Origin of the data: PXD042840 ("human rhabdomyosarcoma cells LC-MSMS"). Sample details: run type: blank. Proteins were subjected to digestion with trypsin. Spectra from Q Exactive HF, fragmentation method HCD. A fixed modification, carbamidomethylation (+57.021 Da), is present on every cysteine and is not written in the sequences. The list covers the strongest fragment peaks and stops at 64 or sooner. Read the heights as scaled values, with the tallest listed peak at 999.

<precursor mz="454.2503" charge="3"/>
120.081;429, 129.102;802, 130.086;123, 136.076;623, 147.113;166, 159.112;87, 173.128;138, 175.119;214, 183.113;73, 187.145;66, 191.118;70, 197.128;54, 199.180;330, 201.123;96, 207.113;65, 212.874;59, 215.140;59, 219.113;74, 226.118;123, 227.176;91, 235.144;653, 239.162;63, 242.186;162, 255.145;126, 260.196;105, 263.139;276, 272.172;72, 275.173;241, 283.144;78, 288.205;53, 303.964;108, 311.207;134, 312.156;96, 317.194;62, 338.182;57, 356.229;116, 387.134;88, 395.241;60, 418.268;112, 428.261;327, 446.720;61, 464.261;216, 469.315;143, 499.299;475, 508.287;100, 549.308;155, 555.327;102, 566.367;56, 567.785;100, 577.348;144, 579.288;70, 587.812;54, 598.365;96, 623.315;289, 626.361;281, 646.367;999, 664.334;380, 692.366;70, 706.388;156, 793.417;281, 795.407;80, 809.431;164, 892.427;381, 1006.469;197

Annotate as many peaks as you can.
y(1) at 147.113, y(2) at 260.196, y(4) at 418.268, y(5) at 549.308, y(6) at 664.334, y(8) at 892.427, y(8)(2+) at 446.720, y(9) at 1006.469, y(10)(2+) at 567.785, b(2) at 227.176, b(4) at 469.315, b(5) at 566.367, y(1)-18 at 129.102, y(1)-17 at 130.086, y(2)-18 at 242.186, y(4)-17(2+) at 201.123, b(5)-17(2+) at 275.173, b(7)-17 at 795.407, a(2) at 199.180, internal-IKN at 356.229

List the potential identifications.
IIKNPMDMGTIK
ID confidence: 0.99

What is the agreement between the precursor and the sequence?
The error is +2.7 ppm, given a calculated m/z of 454.2491.

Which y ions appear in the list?
y1, y2, y4, y5, y6, y8, y9 and y10.